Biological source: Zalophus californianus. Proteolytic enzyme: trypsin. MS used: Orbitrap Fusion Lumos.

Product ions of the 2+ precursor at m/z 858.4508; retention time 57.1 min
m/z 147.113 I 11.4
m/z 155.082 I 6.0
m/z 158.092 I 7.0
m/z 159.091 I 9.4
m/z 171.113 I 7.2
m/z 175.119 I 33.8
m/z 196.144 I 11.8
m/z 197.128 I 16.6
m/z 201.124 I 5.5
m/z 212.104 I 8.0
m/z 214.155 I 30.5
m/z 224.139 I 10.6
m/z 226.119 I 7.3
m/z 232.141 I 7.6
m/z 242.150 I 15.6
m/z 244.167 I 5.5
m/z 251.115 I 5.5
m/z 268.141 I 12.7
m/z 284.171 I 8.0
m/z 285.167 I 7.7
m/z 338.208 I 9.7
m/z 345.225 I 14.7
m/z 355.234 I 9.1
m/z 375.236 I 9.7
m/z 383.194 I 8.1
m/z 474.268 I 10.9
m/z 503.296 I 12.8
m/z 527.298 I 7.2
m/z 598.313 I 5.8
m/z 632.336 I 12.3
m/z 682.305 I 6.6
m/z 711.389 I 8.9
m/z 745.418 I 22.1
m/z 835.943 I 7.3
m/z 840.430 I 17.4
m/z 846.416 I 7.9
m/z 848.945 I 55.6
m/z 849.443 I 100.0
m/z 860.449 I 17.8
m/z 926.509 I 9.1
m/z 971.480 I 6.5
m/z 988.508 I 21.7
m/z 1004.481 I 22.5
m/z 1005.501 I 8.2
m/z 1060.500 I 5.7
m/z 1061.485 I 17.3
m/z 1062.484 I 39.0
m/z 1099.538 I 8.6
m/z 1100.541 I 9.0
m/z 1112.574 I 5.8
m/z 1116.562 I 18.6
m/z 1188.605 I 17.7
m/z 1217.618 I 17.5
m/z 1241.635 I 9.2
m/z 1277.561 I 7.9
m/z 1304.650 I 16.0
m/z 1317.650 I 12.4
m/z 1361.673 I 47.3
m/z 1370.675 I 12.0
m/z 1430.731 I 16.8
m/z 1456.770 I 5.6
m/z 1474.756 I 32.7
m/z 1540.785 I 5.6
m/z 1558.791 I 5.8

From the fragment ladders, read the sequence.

The precursor ion at m/z 858.4508 carries charge 2+, so its neutral mass is 1714.887 Da.

y ladder from the C-terminus, baseline water + proton = 19.018:
y1 175.119: +156.101 = R
y3 375.236: +200.117 = possibly L/I + S, or T + V
y4 503.296: +128.060 = Q
y5 632.336: +129.040 = E
y6 745.418: +113.082 = L/I
y7 860.449: +115.031 = D
y8 988.508: +128.059 = Q
y9 1116.562: +128.054 = Q
y10 1217.618: +101.056 = T
y11 1304.650: +87.032 = S
y12 1361.673: +57.023 = G
y13 1474.756: +113.083 = L/I
Delta mass, final y ion to intact peptide (MH+): 241.14 = possibly L/I + Q

b series | from N-terminus | start H+ (1.007):
b2 242.150: +241.143 = possibly L/I + Q
b3 355.234: +113.084 = L/I
b(n) 971.480: +616.246 = a gap, left open

Sequence with mass gaps: <241.143>LGSTQQDLEQ<200.117>R. Any L could be I.

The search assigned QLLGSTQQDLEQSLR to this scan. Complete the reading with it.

QL weighs 241.143, for the gap of 241.143.
SL weighs 200.116, for the gap of 200.117.
The peptide's calculated mass is 1714.885 Da.

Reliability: 0.99
Fragment matches: {"y1-NH3": 158.092, "int LG": 171.113, "y1": 175.119, "int SL": 201.124, "a2": 214.155, "b2-H2O": 224.139, "b2": 242.150, "b3-NH3": 338.208, "b3": 355.234, "y3": 375.236, "y4": 503.296, "y5": 632.336, "y6": 745.418, "p-H2O^2": 849.443, "y7": 860.449, "b9": 971.480, "y8": 988.508, "y9-NH3": 1099.538, "y9-NH3+i": 1100.541, "y9": 1116.562, "y10": 1217.618, "y11": 1304.650, "y12": 1361.673, "y13": 1474.756}